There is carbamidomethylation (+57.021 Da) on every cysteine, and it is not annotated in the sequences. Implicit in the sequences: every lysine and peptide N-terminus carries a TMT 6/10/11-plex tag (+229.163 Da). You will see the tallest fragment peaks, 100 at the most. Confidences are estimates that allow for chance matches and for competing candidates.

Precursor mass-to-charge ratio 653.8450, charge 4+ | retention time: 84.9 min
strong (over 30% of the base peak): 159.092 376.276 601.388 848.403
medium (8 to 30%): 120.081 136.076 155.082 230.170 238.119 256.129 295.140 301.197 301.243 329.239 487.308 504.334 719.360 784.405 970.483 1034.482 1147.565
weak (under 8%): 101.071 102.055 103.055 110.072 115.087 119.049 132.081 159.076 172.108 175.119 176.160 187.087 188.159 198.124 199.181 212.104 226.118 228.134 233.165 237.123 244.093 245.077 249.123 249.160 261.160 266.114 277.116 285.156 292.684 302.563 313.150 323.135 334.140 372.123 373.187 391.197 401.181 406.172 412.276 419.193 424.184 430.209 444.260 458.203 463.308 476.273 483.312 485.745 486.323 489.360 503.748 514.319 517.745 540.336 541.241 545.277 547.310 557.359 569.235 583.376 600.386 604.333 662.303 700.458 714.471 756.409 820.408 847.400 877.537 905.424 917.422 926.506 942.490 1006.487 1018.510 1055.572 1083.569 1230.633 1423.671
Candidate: VM(ox)AGDEWLFEGPGTYIPQK
Assignment confidence: secure
Mods: oxidation on M2; Calculated mass: 2611.3398 Da; Protein: Major vault protein (Mvp, Q9EQK5); Position in protein: 137-155; Organism: Mus musculus; Neutral mass: 2611.351 Da
Peak annotations:
601.388  y3
159.092  immonium W
376.276  y1
848.403  b6
230.170  cleaved tag
504.334  y2
120.081  immonium F
136.076  immonium Y
301.197  y3++
238.119  internal-PGT-H2O
1034.482  b7
719.360  b5
784.405  b6-CH4SO
155.082  internal-GP
487.308  y2-NH3
970.483  b7-CH4SO
301.243  a1
256.129  internal-PGT
329.239  b1
1147.565  b8
476.273  b2
714.471  y4
1006.487  a7
820.408  a6
1083.569  b8-CH4SO
102.055  immonium E
212.104  internal-GPG
604.333  b4
292.684  y3-NH3++
226.118  internal-PQ
419.193  internal-PGTY
277.116  internal-FE
547.310  b3
233.165  internal-LF-CO
334.140  internal-FEG
412.276  b2-CH4SO
249.123  internal-FE-CO
313.150  internal-GPGT
245.077  internal-DE
1230.633  b9-CH4SO
583.376  y3-H2O
483.312  b3-CH4SO
198.124  internal-PQ-CO
486.323  y2-H2O
261.160  internal-LF
877.537  y5
101.071  immonium Q
1423.671  b10
540.336  b4-CH4SO
159.076  internal-GT
244.093  internal-AGD

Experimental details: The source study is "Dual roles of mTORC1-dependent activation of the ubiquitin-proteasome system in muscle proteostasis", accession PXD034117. The sample was prepared from Mus musculus. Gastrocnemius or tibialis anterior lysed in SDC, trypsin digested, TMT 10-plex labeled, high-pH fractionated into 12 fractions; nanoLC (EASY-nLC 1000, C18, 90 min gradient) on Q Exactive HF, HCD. Sample details: material: skeletal muscle. Digested with trypsin. The experiment used Q Exactive HF as its mass spectrometer.